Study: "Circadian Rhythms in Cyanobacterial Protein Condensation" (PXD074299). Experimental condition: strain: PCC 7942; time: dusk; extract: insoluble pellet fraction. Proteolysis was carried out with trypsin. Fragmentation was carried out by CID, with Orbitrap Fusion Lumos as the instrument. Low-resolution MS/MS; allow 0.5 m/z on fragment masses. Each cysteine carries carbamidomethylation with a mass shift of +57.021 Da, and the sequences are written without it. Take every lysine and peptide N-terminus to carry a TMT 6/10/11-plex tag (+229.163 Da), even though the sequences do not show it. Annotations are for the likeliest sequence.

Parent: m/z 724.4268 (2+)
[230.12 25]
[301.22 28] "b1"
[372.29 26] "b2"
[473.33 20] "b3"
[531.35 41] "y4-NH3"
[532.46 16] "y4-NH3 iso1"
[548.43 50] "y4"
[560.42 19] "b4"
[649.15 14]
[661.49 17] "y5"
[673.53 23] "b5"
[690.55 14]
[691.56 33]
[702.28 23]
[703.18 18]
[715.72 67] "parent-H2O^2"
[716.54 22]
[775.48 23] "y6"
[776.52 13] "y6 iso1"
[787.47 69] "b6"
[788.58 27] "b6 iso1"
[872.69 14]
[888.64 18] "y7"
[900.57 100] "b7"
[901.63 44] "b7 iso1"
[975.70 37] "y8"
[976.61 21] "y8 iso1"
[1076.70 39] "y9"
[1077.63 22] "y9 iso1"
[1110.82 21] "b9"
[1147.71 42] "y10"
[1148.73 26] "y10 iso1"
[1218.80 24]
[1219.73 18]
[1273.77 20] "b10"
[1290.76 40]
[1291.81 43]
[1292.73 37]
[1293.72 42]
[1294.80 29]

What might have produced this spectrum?
AATSLNLPLYR
Reliability: 99%
Competing matches: nothing close

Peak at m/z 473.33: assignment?
Assignment for m/z 473.33: b3, i.e. the first 3 residues (AAT), charge 1+.

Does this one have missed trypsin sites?
No missed cleavages.